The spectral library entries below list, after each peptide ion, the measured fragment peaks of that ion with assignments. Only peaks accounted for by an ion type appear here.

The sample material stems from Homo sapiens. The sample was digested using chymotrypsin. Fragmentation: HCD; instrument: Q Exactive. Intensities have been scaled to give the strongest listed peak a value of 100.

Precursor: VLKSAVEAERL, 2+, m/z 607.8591
132.102 4 y1+
185.165 29 a2+
213.160 10 b2+
242.186 11 LK internal
288.203 4 y2+
341.254 3 b3+
428.289 7 b4+
488.283 10 y4+
492.778 6 y9-H2O++
493.270 7 y9-NH3++
499.326 3 b5+
501.782 62 y9++
558.324 14 y10++
617.325 17 y5+
716.392 22 y6+
787.431 29 y7+
856.453 6 y8-H2O+
874.462 100 y8+
1002.557 35 y9+
Chance of being right: 0.99

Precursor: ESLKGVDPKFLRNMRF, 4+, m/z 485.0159
120.081 4 F immonium
199.071 1 b2-H2O+
217.082 1 b2+
226.154 4 PK internal
242.186 3 LK internal
312.155 2 b3-H2O+
400.219 9 KGVD internal
403.562 100 y9+++
418.731 9 y6++
492.265 49 y7++
493.937 1 y12+++
497.271 3 b5-H2O+
531.302 4 FLRN internal
536.632 2 y13+++
547.799 4 y8-NH3++
556.313 51 y8++
567.273 1 y4+
596.336 3 b6-H2O+
604.839 8 y9++
614.350 1 b6+
711.366 14 b7-H2O+
729.377 17 b7+
740.397 3 y12++
740.901 3 y12++ isotope
Chance of being right: 0.99

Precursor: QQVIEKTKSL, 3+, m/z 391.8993
132.102 59 y1+
212.139 27 KT-H2O internal
215.139 22 IE-CO internal
219.134 32 y2+
230.150 46 KT internal
239.114 50 b2-H2O+
240.097 100 b2-NH3+
243.133 18 IE internal
338.182 43 b3-H2O+
339.164 39 b3-NH3+
344.205 61 y6-H2O++
347.230 17 y3+
353.210 26 y6++
385.896 81 precursor-H2O+++
409.753 98 y7++
448.277 39 y4+
451.266 45 b4-H2O+
459.287 32 y8++
469.276 24 b4+
514.804 41 y9-NH3++
521.799 44 b9++
576.371 65 y5+
687.402 29 y6-H2O+
705.413 74 y6+
Chance of being right: 0.99